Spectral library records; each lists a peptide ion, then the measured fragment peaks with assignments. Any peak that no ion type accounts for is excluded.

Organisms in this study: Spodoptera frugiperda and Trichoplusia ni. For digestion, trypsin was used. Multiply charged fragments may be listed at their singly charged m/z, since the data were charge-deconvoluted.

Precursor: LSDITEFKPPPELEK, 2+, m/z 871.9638
129.102|7[y1-H2O] 130.086|2[y1-NH3] 147.113|6[y1] 201.123|3[b2] 231.096|3[TE internal]
258.145|3[y2-H2O] 276.170|2[FK internal] 298.139|9[b3-H2O] 316.151|19[b3] 324.157|2[PPE internal]
389.240|3[y3] 417.197|2[SDIT internal] 615.335|7[y5] 641.313|2[b6-H2O] 659.331|3[b6]
663.340|6[PPPELE internal] 712.387|22[y6] 809.442|100[y7] 937.535|12[y8] 1031.548|2[b9]
1084.602|7[y9] 1213.654|12[y10] 1314.701|19[y11]
Confidence: 0.99

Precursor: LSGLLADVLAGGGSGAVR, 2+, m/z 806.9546
173.128|1[a2] 175.120|8[y1] 183.112|2[b2-H2O] 201.124|5[b2] 227.175|1[LL internal]
230.150|1[a3] 240.135|20[b3-H2O] 258.145|25[b3] 274.188|1[y2] 284.197|6[GLL internal]
286.140|1[ADV internal] 300.155|5[LAD internal] 343.234|22[a4] 353.218|4[b4-H2O] 371.229|24[b4]
399.224|4[LADV internal] 456.320|6[a5] 484.317|5[b5] 527.358|2[a6] 537.336|1[b6-H2O]
546.304|2[y6] 555.350|2[b6] 603.321|8[y7] 643.313|1[y8-NH3] 652.373|2[b7-H2O]
660.343|53[y8] 670.375|2[b7] 731.380|69[y9] 741.446|2[a8] 769.449|5[b8]
844.464|84[y10] 943.531|42[y11] 1058.561|72[y12] 1129.597|100[y13] 1242.681|53[y14]
1355.777|2[y15] 1412.782|4[y16]
Confidence: 0.99

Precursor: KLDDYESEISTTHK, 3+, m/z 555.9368
129.103|11[y1-H2O] 136.076|11[imm. Y] 266.161|6[y2-H2O] 284.172|15[y2] 287.153|7[y5++]
339.203|10[b3-H2O] 385.219|11[y3] 472.239|14[b4] 486.268|16[y4] 573.299|100[y5]
635.305|21[b5] 686.383|57[y6] 797.417|6[y7-H2O] 815.435|9[y7] 833.367|25[b7-H2O]
851.383|24[b7] 902.460|28[y8] 980.422|67[b8]
Confidence: 0.99

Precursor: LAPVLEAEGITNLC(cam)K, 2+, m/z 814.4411
129.104|7[y1-H2O] 130.086|10[y1-NH3] 268.167|9[APV internal] 282.182|15[b3] 307.146|49[y2]
310.214|32[PVL internal] 439.256|47[PVLE internal] 635.319|46[y5] 805.426|72[y7] 934.472|76[y8]
987.495|17[y9-H2O] 1005.505|91[y9] 1134.552|89[y10] 1247.645|100[y11] 1346.718|19[y12]
Confidence: 0.99

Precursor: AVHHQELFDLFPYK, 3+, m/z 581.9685
120.081|45[imm. F] 130.086|6[y1-NH3] 136.075|13[imm. Y] 143.118|24[a2] 147.113|25[y1]
171.112|8[b2] 261.123|9[PY internal] 275.124|7[HH internal] 287.150|8[b5++] 310.174|8[y2]
351.671|28[b6++] 407.229|100[y3] 532.224|8[HHQE internal] 539.260|12[b9++] 554.302|33[y4]
702.335|31[b6] 782.410|11[y6] 815.415|10[b7] 929.478|9[y7] 1077.509|11[b9]
Confidence: 0.99